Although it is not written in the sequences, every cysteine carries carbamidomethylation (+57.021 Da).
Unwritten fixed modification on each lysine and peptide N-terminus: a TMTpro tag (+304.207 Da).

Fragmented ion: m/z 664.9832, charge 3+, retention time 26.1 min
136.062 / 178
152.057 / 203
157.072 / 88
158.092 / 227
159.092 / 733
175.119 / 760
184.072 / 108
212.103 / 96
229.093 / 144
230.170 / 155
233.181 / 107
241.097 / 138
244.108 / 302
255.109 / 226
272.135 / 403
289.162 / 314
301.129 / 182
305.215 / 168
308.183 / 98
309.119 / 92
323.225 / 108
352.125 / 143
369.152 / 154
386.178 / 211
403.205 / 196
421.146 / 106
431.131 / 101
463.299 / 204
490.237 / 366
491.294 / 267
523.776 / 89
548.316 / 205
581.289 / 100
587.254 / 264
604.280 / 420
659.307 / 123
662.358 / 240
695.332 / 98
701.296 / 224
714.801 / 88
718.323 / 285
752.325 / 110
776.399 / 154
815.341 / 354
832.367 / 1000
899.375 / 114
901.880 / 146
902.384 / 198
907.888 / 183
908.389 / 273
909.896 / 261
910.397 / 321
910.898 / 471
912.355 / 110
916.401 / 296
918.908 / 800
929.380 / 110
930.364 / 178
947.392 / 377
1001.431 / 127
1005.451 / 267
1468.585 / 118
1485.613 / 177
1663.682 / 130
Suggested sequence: WGNNNRDNNNSNNR
Assignment confidence: 99%
PTMs: only the fixed ones | Molecular formula: C72[13C]7H122N30[15N]2O29 | Mass error: +2.3 ppm | Share of listed intensity explained: 57% | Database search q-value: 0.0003 | Order not shown by the fragments: N5-R6
Fragment matches:
832.367: y7
175.119: y1
159.092: imm(W)
604.280: y5
272.135: y2-NH3
947.392: y8
490.237: y4
815.341: y7-NH3
289.162: y2
718.323: y6
491.294: b1
587.254: y5-NH3
662.358: b3
158.092: y1-NH3
701.296: y6-NH3
386.178: y3-NH3
548.316: b2
463.299: a1
403.205: y3
930.364: y8-NH3
1485.613: y13-NH3
305.215: tag ion
776.399: b4
229.093: NN internal
659.307: precursor-NH3³⁺
929.380: y8-H2O
581.289: b7²⁺
695.332: b9²⁺
523.776: b6²⁺
714.801: y12-NH3²⁺

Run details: The specimen is from Mus musculus. Experimental condition: run type: fraction series; material: leukemia cells from xenograft; health: CRLF2-rearranged Ph-like B-cell acute lymphoblastic leukemia; treatment: ruxolitinib in vivo; extract: TiO2 phosphopeptide enrichment; mixed channels: ruxolitinib 0, 3, 7, 28, 56 days in two xenograft models; fraction: 20. Cleaved with trypsin. Data were collected with HCD fragmentation on Q Exactive HF.